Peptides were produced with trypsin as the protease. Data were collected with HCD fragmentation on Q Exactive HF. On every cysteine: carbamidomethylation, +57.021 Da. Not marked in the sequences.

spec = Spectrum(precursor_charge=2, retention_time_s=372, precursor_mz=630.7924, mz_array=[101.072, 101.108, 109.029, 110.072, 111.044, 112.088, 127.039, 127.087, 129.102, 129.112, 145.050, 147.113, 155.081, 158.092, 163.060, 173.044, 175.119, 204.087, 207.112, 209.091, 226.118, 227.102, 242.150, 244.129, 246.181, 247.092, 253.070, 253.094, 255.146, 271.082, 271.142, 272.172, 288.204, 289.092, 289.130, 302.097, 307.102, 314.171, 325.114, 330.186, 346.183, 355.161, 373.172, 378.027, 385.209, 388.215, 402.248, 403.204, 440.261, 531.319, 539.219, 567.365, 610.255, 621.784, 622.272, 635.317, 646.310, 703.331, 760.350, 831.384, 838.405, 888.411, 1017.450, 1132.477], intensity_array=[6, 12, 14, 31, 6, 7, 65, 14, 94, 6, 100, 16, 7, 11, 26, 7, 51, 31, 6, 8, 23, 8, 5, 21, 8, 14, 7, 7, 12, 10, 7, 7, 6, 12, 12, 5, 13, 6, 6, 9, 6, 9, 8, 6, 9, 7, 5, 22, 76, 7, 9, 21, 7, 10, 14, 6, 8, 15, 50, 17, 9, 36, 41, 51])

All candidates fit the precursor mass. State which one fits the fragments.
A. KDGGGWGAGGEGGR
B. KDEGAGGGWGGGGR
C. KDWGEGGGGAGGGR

B fits best. Series b and y, matched ions: 4 for A, 12 for B and 6 for C.

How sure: confident
Annotation: 101.108 (a1); 112.088 (immonium R-NH3); 129.112 (immonium R); 158.092 (y1-NH3); 175.119 (y1); 226.118 (b2-H2O); 227.102 (b2-NH3); 244.129 (b2); 302.097 (DEG internal); 346.183 (y4); 355.161 (b3-H2O); 373.172 (b3); 403.204 (y5); 621.784 (precursor-H2O(2+)); 622.272 (precursor-NH3(2+)); 646.310 (y7); 703.331 (y8); 760.350 (y9); 831.384 (y10); 888.411 (y11); 1017.450 (y12); 1132.477 (y13)
Likely co-fragmented peptide: ASQHDAPDPAPR, 2+, precursor 631.30. Ions: 272.172 (y2); 440.261 (y4); 539.219 (b5); 610.255 (b6); 838.405 (y8)